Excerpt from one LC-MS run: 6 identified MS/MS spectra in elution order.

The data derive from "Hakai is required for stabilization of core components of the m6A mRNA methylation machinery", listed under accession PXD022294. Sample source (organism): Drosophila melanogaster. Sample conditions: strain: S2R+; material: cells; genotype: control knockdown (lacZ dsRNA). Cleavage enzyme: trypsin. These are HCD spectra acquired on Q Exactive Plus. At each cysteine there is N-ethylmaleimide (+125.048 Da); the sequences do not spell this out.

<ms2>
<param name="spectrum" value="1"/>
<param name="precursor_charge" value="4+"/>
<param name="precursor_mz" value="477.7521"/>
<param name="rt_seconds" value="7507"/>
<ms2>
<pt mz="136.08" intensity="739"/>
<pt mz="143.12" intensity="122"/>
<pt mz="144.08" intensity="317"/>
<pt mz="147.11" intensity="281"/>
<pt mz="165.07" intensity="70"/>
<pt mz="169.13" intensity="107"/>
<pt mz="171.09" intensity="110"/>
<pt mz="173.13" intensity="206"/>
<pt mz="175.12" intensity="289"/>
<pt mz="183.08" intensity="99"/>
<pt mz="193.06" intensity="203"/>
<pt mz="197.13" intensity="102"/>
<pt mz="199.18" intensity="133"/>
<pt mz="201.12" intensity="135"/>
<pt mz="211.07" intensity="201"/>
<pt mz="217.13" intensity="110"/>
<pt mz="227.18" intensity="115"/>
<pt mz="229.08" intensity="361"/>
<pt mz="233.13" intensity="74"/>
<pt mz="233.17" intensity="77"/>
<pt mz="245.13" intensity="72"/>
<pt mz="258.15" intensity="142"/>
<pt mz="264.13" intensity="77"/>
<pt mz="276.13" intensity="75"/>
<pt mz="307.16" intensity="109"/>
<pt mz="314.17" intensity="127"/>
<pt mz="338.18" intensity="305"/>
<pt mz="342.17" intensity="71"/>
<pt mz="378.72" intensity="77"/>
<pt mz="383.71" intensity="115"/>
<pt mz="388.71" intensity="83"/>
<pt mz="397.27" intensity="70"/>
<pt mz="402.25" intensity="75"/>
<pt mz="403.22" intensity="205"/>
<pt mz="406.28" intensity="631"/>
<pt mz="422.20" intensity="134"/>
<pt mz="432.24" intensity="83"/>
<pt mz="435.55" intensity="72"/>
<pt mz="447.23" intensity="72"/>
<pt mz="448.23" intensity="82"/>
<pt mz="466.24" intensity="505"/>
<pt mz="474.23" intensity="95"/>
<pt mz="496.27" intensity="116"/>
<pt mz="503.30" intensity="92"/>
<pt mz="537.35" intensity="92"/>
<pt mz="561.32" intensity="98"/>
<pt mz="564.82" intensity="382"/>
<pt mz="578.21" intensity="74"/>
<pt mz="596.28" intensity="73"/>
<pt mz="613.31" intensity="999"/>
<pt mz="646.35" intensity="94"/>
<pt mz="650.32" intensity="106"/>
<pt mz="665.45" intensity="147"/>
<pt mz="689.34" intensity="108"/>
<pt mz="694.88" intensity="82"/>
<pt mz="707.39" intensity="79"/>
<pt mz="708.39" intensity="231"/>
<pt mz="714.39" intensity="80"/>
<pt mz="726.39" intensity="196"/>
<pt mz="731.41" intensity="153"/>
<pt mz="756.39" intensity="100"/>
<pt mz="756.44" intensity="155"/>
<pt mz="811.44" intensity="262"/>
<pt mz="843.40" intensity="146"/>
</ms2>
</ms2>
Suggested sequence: SGLFDPYSDDPRLAVKK
P(correct): 90%
Chemical formula: C86H134N22O27
Calculated mass: 1906.9789 Da
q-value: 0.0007
Observed mass: 1906.979 Da
Annotation: 136.08 (Imm-Y), 147.11 (y1), 258.15 (b3), 406.28 (y7^2), 537.35 (internal-PRLAV), 564.82 (y10^2), 578.21 (internal-PYSDD), 646.35 (y11^2), 665.45 (internal-PRLAVK), 694.88 (y12^2)

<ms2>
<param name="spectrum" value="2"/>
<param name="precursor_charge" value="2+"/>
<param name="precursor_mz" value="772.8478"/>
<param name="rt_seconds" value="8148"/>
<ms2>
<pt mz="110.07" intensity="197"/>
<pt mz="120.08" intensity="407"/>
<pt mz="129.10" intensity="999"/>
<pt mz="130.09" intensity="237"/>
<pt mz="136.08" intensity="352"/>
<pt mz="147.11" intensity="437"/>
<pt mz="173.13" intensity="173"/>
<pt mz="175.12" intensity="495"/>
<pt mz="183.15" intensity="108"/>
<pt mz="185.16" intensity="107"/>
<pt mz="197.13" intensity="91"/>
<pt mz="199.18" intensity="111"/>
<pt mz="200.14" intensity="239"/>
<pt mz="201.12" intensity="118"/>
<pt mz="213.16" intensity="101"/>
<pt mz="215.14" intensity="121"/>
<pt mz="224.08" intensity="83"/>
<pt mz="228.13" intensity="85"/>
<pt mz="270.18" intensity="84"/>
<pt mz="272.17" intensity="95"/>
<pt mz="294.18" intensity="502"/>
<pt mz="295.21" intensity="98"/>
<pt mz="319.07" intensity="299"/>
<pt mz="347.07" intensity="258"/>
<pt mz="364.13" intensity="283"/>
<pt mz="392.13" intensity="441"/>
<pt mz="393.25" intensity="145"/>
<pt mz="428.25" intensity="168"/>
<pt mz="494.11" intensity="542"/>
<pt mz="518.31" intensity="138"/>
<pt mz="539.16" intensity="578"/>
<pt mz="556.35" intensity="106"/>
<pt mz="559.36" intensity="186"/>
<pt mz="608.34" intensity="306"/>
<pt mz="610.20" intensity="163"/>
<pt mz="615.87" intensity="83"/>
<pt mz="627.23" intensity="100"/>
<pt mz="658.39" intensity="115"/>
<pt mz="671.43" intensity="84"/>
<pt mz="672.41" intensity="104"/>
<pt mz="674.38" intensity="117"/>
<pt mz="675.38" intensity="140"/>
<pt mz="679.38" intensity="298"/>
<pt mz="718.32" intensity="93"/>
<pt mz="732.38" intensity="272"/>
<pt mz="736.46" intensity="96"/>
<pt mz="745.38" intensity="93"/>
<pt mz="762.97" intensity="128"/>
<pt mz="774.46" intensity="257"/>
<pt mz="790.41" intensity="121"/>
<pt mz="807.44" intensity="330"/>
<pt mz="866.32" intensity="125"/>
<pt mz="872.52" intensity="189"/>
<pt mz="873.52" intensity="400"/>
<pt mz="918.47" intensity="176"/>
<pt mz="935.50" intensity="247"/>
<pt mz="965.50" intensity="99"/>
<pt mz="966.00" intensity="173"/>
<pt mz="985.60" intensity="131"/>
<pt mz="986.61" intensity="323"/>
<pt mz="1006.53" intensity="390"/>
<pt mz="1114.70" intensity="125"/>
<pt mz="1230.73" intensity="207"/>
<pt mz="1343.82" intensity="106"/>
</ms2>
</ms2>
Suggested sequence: CYM[Oxidation]AQQASQVFK
P(correct): 99%
Chemical formula: C67H101N17O21S2
Calculated mass: 1543.6799 Da
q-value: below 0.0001
Observed mass: 1543.681 Da
Annotation: 120.08 (Imm-F), 129.10 (y1-H2O), 130.09 (y1-NH3), 136.08 (Imm-Y), 147.11 (y1), 294.18 (y2), 364.13 (a2), 392.13 (b2), 393.25 (y3), 539.16 (b3), 608.34 (y5), 610.20 (b4), 679.38 (y6), 790.41 (y7-NH3), 807.44 (y7), 866.32 (b6), 918.47 (y8-NH3), 935.50 (y8), 1006.53 (y9)

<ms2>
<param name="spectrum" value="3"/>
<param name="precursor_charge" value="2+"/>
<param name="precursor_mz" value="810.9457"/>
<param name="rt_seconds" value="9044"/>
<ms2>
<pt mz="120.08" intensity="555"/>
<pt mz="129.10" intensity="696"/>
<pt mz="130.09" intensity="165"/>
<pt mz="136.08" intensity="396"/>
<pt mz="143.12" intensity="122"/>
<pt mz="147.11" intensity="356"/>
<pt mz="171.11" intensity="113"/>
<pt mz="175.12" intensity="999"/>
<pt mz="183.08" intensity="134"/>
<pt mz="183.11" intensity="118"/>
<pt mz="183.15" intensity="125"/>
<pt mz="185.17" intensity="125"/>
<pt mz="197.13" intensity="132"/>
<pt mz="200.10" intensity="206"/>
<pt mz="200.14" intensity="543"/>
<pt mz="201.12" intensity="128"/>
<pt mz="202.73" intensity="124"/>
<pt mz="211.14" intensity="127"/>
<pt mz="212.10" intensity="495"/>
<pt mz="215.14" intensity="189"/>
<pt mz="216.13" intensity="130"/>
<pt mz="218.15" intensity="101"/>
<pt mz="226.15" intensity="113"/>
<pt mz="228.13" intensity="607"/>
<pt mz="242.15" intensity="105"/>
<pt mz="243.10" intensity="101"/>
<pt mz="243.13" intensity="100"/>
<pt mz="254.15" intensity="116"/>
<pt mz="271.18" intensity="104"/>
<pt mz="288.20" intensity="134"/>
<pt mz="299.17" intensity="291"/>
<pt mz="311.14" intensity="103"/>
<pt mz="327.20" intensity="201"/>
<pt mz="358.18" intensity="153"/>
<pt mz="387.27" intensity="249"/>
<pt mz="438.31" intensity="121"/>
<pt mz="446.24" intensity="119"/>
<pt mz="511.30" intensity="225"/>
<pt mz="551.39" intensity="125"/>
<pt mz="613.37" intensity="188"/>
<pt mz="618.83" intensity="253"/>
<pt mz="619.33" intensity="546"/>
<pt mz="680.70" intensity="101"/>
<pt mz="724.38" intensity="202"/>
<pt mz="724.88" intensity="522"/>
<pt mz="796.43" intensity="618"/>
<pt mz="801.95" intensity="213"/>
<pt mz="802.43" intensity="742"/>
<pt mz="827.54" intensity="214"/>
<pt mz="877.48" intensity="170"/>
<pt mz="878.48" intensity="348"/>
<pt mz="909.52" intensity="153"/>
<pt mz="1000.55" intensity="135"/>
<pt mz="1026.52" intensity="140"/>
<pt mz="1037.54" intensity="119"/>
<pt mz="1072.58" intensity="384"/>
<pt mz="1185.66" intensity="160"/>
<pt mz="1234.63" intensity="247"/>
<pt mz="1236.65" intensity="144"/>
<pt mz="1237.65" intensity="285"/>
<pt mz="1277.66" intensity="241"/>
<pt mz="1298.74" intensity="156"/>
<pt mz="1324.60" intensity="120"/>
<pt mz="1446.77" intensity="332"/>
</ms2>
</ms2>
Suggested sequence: NLVNYFTRPEVIR
P(correct): 99%
Chemical formula: C74H117N21O20
Calculated mass: 1619.8784 Da
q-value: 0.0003
Observed mass: 1619.877 Da
Annotation: 120.08 (Imm-F), 136.08 (Imm-Y), 175.12 (y1), 200.14 (a2), 228.13 (b2), 271.18 (y2-NH3), 288.20 (y2), 327.20 (b3), 387.27 (y3), 613.37 (y5), 802.43 (p-NH3^2), 1000.55 (y8-NH3), 1234.63 (b10), 1277.66 (y10-NH3), 1446.77 (b12)

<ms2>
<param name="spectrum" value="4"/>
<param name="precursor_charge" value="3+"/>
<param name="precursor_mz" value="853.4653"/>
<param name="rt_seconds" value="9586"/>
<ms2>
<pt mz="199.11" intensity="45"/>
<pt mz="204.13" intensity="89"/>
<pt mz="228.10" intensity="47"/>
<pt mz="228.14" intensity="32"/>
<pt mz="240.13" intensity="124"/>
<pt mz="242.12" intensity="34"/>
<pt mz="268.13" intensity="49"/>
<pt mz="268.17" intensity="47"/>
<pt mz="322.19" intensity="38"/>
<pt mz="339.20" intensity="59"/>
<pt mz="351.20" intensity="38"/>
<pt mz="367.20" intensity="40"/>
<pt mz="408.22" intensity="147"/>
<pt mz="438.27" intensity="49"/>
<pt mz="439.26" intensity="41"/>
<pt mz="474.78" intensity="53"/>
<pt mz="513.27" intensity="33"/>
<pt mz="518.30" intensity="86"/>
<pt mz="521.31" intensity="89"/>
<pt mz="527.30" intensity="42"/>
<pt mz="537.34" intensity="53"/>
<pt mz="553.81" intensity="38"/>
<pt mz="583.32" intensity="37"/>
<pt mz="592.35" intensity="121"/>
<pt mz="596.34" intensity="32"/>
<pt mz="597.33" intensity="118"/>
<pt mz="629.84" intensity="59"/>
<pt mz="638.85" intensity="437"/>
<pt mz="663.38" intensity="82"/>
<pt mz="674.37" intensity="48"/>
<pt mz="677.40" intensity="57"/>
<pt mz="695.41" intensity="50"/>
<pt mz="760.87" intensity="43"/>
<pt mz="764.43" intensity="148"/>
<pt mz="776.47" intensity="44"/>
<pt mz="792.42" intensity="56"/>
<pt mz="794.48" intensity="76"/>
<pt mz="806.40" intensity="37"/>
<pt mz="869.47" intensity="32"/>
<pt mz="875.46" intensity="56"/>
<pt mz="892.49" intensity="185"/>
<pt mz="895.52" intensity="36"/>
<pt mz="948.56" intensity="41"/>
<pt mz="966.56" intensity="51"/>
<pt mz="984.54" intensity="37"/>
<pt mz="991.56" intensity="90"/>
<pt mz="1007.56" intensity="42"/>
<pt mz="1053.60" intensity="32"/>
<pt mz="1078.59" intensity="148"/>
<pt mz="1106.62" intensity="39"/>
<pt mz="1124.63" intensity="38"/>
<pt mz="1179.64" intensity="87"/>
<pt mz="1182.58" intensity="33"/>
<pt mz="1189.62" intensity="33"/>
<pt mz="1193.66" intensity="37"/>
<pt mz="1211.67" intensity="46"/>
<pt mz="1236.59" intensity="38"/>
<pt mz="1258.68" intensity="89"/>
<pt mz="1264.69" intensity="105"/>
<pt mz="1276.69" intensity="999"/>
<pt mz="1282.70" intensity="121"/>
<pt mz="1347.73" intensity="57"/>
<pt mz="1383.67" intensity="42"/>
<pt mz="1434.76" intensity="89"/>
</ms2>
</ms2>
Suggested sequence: EKPAVAVVTASASAPTSVQTAALGFGK
P(correct): 99%
Chemical formula: C113H188N30O37
Calculated mass: 2557.3752 Da
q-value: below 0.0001
Observed mass: 2557.374 Da
Annotation: 199.11 (internal-PT), 204.13 (y2), 228.14 (internal-VQ), 240.13 (b2-H2O), 268.17 (internal-PAV), 339.20 (b7-H2O^2), 351.20 (y3), 408.22 (y4), 438.27 (internal-PAVAV), 439.26 (b9-H2O^2), 474.78 (b10-H2O^2), 513.27 (internal-PTSVQ), 518.30 (b11-H2O^2), 521.31 (y5), 527.30 (b11^2), 537.34 (internal-PAVAVV), 553.81 (b12-H2O^2), 592.35 (y6), 596.34 (b6), 597.33 (b13-H2O^2), 629.84 (y13-H2O^2), 638.85 (y13^2), 663.38 (y7), 674.37 (y14^2), 677.40 (b7-H2O), 695.41 (b7), 764.43 (y8), 776.47 (b8-H2O), 794.48 (b8), 875.46 (y9-NH3), 892.49 (y9), 895.52 (b9), 948.56 (b10-H2O), 966.56 (b10), 991.56 (y10), 1053.60 (b11), 1078.59 (y11), 1106.62 (b12-H2O), 1124.63 (b12), 1179.64 (y12), 1193.66 (b13-H2O), 1211.67 (b13), 1258.68 (y13-H2O), 1264.69 (b14-H2O), 1276.69 (y13), 1282.70 (b14), 1347.73 (y14), 1434.76 (y15)

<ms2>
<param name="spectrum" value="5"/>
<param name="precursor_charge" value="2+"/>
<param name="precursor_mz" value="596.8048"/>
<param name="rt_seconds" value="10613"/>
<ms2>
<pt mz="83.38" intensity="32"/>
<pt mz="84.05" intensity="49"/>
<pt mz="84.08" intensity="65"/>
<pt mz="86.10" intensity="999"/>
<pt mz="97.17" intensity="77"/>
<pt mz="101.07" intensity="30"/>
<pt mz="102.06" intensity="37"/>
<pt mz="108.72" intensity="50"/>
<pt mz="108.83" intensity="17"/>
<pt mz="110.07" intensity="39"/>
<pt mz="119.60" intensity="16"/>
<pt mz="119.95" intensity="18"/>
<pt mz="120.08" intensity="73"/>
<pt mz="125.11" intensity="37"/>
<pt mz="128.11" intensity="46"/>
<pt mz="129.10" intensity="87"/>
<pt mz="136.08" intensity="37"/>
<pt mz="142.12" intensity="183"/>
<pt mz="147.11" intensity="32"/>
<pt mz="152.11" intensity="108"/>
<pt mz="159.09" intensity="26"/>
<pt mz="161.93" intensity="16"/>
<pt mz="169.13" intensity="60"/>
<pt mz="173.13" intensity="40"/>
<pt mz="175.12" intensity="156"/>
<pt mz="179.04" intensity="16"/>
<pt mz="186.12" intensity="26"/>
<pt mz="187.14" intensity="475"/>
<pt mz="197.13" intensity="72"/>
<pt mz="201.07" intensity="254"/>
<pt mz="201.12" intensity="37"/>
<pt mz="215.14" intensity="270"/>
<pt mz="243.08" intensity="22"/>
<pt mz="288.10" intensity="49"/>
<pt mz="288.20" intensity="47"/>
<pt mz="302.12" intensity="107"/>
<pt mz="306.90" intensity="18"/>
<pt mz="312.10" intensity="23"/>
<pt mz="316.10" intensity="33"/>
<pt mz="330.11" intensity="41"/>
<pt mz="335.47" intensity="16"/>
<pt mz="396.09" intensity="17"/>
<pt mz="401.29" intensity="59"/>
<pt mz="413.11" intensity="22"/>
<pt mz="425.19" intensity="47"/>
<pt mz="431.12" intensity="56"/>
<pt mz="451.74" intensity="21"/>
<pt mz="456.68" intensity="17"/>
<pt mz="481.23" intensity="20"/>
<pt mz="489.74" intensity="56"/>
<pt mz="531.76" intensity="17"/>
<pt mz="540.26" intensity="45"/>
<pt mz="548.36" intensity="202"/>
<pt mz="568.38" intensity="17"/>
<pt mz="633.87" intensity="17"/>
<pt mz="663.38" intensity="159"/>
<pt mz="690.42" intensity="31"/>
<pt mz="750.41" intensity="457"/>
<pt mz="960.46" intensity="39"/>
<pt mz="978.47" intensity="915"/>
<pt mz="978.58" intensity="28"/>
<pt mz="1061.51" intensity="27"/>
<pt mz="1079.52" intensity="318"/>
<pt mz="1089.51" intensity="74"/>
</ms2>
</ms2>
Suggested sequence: LTCSDFLLR
P(correct): 99%
Chemical formula: C53H85N13O16S
Calculated mass: 1191.5958 Da
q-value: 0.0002
Observed mass: 1191.595 Da
Annotation: 86.10 (Imm-L/I), 120.08 (Imm-F), 175.12 (y1), 187.14 (a2), 197.13 (b2-H2O), 215.14 (b2), 288.10 (internal-CS-CO), 288.20 (y2), 302.12 (internal-TC-CO), 312.10 (internal-TC-H2O), 316.10 (internal-CS), 330.11 (internal-TC), 401.29 (y3), 413.11 (internal-CSD-H2O), 425.19 (b3-H2O), 431.12 (internal-CSD), 481.23 (y7-NH3^2), 489.74 (y7^2), 540.26 (y8^2), 548.36 (y4), 663.38 (y5), 750.41 (y6), 960.46 (y7-H2O), 978.47 (y7), 1061.51 (y8-H2O), 1079.52 (y8)

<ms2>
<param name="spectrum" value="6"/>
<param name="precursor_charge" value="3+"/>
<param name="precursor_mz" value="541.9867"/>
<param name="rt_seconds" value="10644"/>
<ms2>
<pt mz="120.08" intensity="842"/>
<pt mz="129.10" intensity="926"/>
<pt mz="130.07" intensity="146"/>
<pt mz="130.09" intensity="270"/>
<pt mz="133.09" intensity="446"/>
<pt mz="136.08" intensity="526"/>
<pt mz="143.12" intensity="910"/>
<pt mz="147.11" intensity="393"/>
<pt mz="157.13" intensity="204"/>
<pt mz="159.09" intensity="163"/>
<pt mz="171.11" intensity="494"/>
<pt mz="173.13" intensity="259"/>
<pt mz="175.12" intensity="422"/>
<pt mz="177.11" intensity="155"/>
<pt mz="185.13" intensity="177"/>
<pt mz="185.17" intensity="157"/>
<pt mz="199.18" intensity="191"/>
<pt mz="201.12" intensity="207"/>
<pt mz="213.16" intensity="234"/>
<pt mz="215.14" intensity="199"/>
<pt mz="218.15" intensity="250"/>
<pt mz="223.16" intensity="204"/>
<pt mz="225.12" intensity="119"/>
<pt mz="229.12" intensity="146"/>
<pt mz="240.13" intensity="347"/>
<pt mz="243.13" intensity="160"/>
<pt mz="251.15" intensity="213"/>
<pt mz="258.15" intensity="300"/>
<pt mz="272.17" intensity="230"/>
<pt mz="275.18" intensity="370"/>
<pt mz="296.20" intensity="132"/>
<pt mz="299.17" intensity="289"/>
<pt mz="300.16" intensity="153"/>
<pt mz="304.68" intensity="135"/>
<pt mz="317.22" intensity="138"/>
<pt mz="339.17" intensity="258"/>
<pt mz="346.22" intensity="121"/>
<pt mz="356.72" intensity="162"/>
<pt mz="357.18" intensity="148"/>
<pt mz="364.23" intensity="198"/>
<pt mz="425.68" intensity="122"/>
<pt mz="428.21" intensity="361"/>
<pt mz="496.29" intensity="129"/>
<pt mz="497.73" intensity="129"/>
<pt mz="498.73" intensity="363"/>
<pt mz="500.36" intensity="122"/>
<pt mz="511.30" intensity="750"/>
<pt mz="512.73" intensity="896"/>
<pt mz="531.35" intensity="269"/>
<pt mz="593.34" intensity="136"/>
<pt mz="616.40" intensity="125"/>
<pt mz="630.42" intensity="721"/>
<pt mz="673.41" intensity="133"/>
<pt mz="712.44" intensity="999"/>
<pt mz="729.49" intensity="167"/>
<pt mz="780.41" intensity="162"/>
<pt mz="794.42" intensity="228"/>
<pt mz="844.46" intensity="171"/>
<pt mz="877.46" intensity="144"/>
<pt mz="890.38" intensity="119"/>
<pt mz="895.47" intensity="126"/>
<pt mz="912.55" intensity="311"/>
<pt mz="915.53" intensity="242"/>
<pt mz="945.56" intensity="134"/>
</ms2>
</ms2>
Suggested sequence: HIIFPADTVVTIVAK
P(correct): 99%
Chemical formula: C77H126N18O20
Calculated mass: 1622.9396 Da
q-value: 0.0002
Observed mass: 1622.938 Da
Annotation: 120.08 (Imm-F), 129.10 (y1-H2O), 130.09 (y1-NH3), 147.11 (y1), 201.12 (y2-NH3), 218.15 (y2), 223.16 (a2), 251.15 (b2), 304.68 (b5^2), 317.22 (y3), 346.22 (b3-H2O), 364.23 (b3), 511.30 (b4), 531.35 (y5), 630.42 (y6), 729.49 (y7), 794.42 (b7), 877.46 (b8-H2O), 895.47 (b8), 945.56 (y9)